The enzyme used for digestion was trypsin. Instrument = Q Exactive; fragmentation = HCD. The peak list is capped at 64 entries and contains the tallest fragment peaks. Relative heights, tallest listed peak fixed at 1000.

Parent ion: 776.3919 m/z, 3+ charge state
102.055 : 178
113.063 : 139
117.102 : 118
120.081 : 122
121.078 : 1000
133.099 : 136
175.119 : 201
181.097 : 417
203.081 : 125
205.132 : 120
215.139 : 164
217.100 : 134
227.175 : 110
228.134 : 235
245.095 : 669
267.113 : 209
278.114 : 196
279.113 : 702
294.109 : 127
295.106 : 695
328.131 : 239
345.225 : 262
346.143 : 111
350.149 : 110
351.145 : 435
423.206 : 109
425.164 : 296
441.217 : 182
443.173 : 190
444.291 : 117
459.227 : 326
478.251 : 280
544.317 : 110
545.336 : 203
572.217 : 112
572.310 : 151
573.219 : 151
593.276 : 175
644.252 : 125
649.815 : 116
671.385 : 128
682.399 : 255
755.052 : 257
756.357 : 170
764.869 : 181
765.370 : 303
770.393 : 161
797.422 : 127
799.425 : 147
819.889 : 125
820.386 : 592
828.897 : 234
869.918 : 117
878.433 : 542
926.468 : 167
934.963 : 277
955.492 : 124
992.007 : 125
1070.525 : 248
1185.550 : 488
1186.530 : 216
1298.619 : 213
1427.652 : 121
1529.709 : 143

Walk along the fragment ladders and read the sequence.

The 3+ precursor ion, m/z 776.3919, has neutral mass 2326.154 Da.

Reading from the C-terminal end, the y series starts at water plus a proton (19.018):
y1 175.119: +156.101 = R
y3 345.225: +170.106 = maybe A + V, or G + L/I; order not shown
y4 444.291: +99.066 = V
y5 545.336: +101.045 = T
y6 682.399: +137.063 = H
y7 797.422: +115.023 = D
y9 955.492: +158.070 = maybe A + S, or G + T; order not shown
y10 1070.525: +115.033 = D
y11 1185.550: +115.025 = D
y12 1298.619: +113.069 = L/I
y13 1427.652: +129.033 = E
Final y -> MH+: 899.51 = unidentified residues

The b ions, taken from the N-terminus, build up from a proton (1.007):
b2 245.095: +244.088 = maybe D + E, or M(+15.99) + P; order not shown
b3 346.143: +101.048 = T
b4 459.227: +113.084 = L/I
b5 572.310: +113.083 = L/I
b6 671.385: +99.075 = V
b7 799.425: +128.040 = Q

Across the two ladders, b 799.425 to the complement of y 1427.652: 101.09 = T

The steps fix {244.088}TLLVQTELDD{158.070}DHTV{170.106}R, where a mass stands for residues that they leave open. Leu and Ile weigh the same, so both are written L.

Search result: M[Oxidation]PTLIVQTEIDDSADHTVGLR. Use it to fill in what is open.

244.088: M[Oxidation]P, 244.088 by calculation
158.070: SA, 158.069 by calculation
170.106: GL, 170.106 by calculation
The peptide's calculated mass is 2326.147 Da.

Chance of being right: 0.99
Annotated peaks: 175.119 is y1 +R | 345.225 is y3 +GL | 444.291 is y4 +V | 545.336 is y5 +T | 682.399 is y6 +H | 797.422 is y7 +D | 955.492 is y9 +SA | 478.251 is y9++ | 1070.525 is y10 +D | 1185.550 is y11 +D | 593.276 is y11++ | 1298.619 is y12 +I | 649.815 is y12++ | 1427.652 is y13 +E | 764.869 is y14++ +T | 828.897 is y15++ +Q | 878.433 is y16++ +V | 934.963 is y17++ +I | 245.095 is b2 +M[Oxidation]P | 346.143 is b3 +T | 459.227 is b4 +L | 572.310 is b5 +I | 671.385 is b6 +V | 799.425 is b7 +Q | 756.357 is y14-NH3++ | 819.889 is y15-H2O++ | 820.386 is y15-NH3++ | 869.918 is y16-NH3++ | 926.468 is y17-NH3++ | 181.097 is b2-CH4SO | 328.131 is b3-H2O | 441.217 is b4-H2O | 217.100 is a2 | 544.317 is a5 | 755.052 is parent-CH4SO+++ | 770.393 is parent-H2O+++ | 215.139 is internal TL | 227.175 is internal LI | 228.134 is internal VQ | 102.055 is imm. E | 765.370 is y14++ iso1